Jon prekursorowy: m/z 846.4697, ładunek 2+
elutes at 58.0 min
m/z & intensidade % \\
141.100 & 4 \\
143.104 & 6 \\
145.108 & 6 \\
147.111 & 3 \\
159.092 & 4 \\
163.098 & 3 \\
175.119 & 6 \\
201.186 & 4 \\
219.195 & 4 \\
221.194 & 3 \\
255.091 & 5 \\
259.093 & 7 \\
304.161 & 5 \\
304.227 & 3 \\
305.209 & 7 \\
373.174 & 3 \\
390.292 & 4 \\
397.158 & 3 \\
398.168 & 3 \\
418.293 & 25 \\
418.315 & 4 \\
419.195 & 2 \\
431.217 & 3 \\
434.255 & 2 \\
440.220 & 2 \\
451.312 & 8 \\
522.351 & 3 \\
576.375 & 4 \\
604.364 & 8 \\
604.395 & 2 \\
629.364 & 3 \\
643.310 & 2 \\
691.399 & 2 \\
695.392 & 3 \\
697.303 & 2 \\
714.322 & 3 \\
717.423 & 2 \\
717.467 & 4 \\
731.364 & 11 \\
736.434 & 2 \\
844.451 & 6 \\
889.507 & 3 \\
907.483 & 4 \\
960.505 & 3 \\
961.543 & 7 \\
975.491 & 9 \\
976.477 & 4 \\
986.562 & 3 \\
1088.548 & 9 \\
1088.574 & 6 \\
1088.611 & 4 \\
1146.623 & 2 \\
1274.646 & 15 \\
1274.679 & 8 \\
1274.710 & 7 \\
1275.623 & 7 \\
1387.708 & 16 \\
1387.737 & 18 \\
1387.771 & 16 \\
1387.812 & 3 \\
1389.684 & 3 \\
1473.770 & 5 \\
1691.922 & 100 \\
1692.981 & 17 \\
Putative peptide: [iTRAQ8plex]-LWLMLGQLEER, 99%
Elemental formula: C70[13C]7H126N19[15N]O20S | Backbone bonds with an ion: 7 of 10 | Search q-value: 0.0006 | Precursor neutral mass: 1690.925 Da
What each peak is:
ion	m/z
y1	175.119
y2	304.161
y6	731.364
y7	844.451
y8	975.491
y9	1088.574
y10	1274.646
b1	418.293
b2	604.364
b3	717.467
a2	576.375
immonium W	159.092
tag ion	305.209

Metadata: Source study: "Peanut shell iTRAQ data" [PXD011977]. Sample origin: Arachis hypogaea. Conditions of this sample: run type: fraction series; material: shell; extract: high-pH reversed-phase peptide fraction; itraq channels: mixed treatment conditions. The enzyme used for digestion was trypsin. The spectra were recorded on TripleTOF 5600.